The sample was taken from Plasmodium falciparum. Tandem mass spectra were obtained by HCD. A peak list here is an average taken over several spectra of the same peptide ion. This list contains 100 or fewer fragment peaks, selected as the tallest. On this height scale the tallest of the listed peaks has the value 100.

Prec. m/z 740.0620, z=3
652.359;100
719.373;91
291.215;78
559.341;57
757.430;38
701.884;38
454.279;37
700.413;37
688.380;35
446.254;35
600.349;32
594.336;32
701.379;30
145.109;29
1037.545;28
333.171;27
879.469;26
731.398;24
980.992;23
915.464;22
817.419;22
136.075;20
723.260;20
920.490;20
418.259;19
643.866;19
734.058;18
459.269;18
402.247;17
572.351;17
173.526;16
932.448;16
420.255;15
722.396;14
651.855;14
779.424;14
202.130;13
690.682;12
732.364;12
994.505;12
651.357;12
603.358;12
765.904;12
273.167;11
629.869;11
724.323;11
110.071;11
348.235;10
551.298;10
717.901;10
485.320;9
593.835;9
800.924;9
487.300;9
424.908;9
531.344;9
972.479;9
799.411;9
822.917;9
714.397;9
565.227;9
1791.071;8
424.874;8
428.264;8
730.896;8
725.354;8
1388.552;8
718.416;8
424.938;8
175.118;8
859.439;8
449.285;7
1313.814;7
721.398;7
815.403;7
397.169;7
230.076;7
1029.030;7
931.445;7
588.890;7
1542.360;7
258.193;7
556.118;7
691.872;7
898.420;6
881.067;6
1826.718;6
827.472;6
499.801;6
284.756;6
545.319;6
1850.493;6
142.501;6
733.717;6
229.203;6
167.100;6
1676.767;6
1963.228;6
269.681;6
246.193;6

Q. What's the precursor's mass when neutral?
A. 2217.164 Da [(m/z − 1.00728) × 3].

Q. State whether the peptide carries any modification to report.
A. Yes, list an iTRAQ 4-plex tag on the N-terminus, an iTRAQ 4-plex tag on K8 and an iTRAQ 4-plex tag on K15.

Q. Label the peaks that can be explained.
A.
291.215 → y1 +K[iTRAQ4plex]
454.279 → y2 +Y
688.380 → y4 +SF
817.419 → y5 +E
932.448 → y6 +D
652.359 → y8^2 +K[iTRAQ4plex]V
980.992 → y14^2
258.193 → b1 +[iTRAQ4plex]-L
459.269 → b3 +SN
572.351 → b4 +L
915.464 → b7 +NND
594.336 → b8^2 +K[iTRAQ4plex]
643.866 → b9^2 +V
701.379 → b10^2 +D
765.904 → b11^2 +E
799.411 → y5-H2O
815.403 → y11-NH3^2
972.479 → y14-NH3^2
734.058 → p-H2O^3
487.300 → internal DK[iTRAQ4plex]V
136.075 → Imm-Y
145.109 → cleaved tag
701.884 → b10^2 iso1

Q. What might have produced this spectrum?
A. [iTRAQ4plex]-LSNLNNDK[iTRAQ4plex]VDESFYK[iTRAQ4plex]
Confidence in the match: very strong, 99%

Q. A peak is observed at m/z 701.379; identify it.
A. The ion at m/z 701.379 is b10^2, corresponding to the first 10 residues (LSNLNNDKVD), charge 2+.

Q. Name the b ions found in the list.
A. b1, b3, b4, b7, b8, b9, b10 and b11.

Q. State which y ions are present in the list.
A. y1, y2, y4, y5, y6, y8 and y14.